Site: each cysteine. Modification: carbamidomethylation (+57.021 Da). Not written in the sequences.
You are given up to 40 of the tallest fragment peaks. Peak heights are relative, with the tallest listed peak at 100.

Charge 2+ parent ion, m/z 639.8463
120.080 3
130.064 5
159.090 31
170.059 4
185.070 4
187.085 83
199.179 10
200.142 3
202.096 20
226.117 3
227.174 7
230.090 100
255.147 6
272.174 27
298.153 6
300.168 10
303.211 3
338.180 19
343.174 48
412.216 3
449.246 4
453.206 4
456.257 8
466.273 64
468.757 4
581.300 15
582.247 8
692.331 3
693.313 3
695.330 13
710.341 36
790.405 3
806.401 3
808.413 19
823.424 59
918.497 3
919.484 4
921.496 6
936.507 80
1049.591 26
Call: (+43.01)-WILLEDYRK
Confidence in the match: high
Mods: carbamylation on the N-terminus
Protein's organism: Homo sapiens
Observed mass: 1277.678 Da
Residues the ladder does not order: R8-K9
Fragment annotation:
  303.211 y2
  466.273 y3
  581.300 y4
  710.341 y5
  823.424 y6
  412.216 y6++
  936.507 y7
  468.757 y7++
  1049.591 y8
  230.090 b1
  343.174 b2
  456.257 b3
  449.246 y3-NH3
  692.331 y5-H2O
  693.313 y5-NH3
  806.401 y6-NH3
  918.497 y7-H2O
  919.484 y7-NH3
  202.096 a1
  199.179 internal IL-CO
  227.174 internal IL
  159.090 immonium W

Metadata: The sample derives from Homo sapiens. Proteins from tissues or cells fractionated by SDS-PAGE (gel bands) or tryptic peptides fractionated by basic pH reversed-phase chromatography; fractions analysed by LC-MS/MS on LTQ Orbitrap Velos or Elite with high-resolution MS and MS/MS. The sample: clinical group: histologically normal; time: adult; material: monocytes; extract: basic reversed-phase peptide fractionation; method: basic reversed-phase fractionation, LTQ Orbitrap Elite; fraction: 16. Enzyme used for proteolysis: trypsin. Tandem mass spectra were obtained by HCD.